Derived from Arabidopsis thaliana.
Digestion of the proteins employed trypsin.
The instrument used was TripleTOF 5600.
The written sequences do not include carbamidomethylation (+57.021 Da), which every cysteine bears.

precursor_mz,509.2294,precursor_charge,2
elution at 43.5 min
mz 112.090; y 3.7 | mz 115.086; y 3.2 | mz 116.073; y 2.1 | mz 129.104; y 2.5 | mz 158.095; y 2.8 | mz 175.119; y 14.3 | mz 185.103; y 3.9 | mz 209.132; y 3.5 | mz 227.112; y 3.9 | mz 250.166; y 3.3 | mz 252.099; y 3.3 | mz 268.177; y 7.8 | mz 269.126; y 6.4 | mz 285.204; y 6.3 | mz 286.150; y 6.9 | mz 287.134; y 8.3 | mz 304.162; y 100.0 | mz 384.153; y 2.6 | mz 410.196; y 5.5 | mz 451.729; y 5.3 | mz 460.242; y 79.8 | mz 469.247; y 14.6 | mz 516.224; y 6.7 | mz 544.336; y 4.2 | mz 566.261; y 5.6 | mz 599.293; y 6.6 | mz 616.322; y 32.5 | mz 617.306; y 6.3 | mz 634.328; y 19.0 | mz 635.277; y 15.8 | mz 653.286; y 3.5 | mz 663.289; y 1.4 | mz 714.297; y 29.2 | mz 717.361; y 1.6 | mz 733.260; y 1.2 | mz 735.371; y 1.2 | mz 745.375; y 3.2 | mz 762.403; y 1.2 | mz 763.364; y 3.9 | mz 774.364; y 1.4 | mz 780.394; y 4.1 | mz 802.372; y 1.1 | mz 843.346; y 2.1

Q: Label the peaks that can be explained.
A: 158.10 y_1-NH3; 175.12 y_1; 268.18 b_2-NH3; 285.20 b_2; 286.15 y_2-H2O; 287.13 y_2-NH3; 304.16 y_2; 460.24 precursor-H3PO4++; 566.26 y_4; 616.32 b_5-H3PO4; 635.28 y_5-H3PO4; 714.30 b_5; 733.26 y_5; 745.38 b_6-H3PO4; 843.35 b_6

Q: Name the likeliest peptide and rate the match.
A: KRS[Phospho]FDER
Chance of being right: 99%
Close rivals: none

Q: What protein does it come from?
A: Alkaline/neutral invertase CINV1 (CINV1, Q9LQF2), residues 37 to 43 (not unique: other genes encoding it, 8).